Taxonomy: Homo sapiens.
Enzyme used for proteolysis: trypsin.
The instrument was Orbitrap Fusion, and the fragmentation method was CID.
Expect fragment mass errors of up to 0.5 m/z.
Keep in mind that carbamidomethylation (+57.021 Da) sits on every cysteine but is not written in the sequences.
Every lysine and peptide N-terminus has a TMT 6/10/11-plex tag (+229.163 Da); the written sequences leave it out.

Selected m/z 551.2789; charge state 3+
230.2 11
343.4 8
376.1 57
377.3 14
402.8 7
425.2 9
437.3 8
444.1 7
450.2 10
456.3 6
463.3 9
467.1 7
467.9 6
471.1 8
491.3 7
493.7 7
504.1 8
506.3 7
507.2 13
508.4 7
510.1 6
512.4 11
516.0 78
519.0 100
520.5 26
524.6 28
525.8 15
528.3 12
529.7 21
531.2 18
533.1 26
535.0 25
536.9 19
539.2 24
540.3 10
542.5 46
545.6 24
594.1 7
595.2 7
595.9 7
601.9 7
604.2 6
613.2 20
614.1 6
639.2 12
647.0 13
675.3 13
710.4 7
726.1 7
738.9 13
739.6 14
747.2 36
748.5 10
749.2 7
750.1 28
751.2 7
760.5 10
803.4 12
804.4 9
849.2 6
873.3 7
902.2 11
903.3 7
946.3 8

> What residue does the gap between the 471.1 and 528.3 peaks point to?
The residue mass of glycine (G) is 57.0, which matches the gap of 57.2.

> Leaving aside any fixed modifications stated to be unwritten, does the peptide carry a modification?
Modifications to report: none.

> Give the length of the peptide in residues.
Residue count: 11.

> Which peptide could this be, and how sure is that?
IQGFQVHYCDR 99%

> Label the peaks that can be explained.
b1 (343.4); y5^2 (376.1); y6^2 (425.2); y3 (450.2); b2 (471.1); b7^2 (520.5); b3 (528.3); prec-H2O^3 (545.6); y4-H2O (595.2); b8^2 (601.9); y4 (613.2); y4 isotope (614.1); b4 (675.3); b10^2 (739.6); y5 (750.1); y5 isotope (751.2); b5 (803.4); y6 (849.2)

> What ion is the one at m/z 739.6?
The ion b10^2 gives the peak at m/z 739.6; it corresponds to the first 10 residues (IQGFQVHYCD), charge 2+.

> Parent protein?
Isoform 7 of Double-stranded RNA-binding protein Staufen homolog 2 (STAU2, Q9NUL3-7), residues 402 to 412.

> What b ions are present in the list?
b1, b2, b3, b4, b5, b7, b8 and b10.

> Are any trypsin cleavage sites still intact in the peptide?
No missed cleavages.